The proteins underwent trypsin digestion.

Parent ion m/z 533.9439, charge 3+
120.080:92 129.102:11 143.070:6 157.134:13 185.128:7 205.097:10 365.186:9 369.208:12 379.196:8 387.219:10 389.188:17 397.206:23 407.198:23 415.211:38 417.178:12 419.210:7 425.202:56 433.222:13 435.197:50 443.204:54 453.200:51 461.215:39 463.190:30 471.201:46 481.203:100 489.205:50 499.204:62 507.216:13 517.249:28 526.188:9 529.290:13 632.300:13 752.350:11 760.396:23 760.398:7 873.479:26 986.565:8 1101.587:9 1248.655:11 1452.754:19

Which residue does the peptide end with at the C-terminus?
R (arginine).

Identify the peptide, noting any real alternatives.
FGFFDILKDENVR
Probability: 0.99

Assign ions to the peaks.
[(632.300, "y5"), (760.396, "y6"), (873.479, "y7"), (986.565, "y8"), (1101.587, "y9"), (1248.655, "y10"), (1452.754, "y12"), (205.097, "b2"), (120.080, "imm F")]

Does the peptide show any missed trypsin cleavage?
1 altogether: after K8.